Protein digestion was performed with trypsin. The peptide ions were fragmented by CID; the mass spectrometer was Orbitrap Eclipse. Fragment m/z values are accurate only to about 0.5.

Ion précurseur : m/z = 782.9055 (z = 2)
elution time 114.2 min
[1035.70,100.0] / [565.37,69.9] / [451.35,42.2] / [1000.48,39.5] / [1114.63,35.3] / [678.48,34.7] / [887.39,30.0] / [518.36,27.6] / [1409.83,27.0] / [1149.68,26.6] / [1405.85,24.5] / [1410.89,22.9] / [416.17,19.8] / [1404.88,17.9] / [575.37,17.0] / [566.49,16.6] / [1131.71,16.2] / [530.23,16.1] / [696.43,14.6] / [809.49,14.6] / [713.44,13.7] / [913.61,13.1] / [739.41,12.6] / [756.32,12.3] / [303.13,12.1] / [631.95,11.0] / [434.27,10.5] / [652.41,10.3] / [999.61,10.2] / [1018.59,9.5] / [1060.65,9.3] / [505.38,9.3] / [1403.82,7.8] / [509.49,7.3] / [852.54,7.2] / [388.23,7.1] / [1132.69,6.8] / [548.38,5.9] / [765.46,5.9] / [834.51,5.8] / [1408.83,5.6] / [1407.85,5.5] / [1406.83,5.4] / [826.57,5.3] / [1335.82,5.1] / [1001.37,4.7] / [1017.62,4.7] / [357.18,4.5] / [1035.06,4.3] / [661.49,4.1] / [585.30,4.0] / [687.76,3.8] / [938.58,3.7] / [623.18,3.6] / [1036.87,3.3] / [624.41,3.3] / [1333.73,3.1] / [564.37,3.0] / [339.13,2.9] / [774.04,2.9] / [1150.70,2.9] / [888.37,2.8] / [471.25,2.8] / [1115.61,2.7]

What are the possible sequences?
(ac)-MEINPEMLNK(tmtpro) (0.99)

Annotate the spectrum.
1035.70: y6+, 565.37: y2+, 451.35: y1+, 1000.48: b8+, 1114.63: b9+, 678.48: y3+, 887.39: b7+, 518.36: y6++, 1149.68: y7+, 416.17: b3+, 575.37: y7++, 566.49: y2+ 13C, 1131.71: y7-H2O+, 530.23: b4+, 696.43: y9++, 809.49: y4+, 739.41: b6-NH3+, 756.32: b6+, 303.13: b2+, 631.95: y8++, 434.27: y1-NH3+, 1018.59: y6-NH3+, 388.23: a3+, 548.38: y2-NH3+, 1001.37: b8+ 13C, 1017.62: y6-H2O+, 661.49: y3-NH3+, 938.58: y5+, 1036.87: y6+ 13C, 774.04: p-H2O++, 1150.70: y7+ 13C, 888.37: b7+ 13C, 1115.61: b9+ 13C

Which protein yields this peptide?
Ubiquitin carboxyl-terminal hydrolase isozyme L1 (UCHL1, P09936), residues 6 to 15.

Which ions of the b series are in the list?
b2, b3, b4, b6, b7, b8 and b9.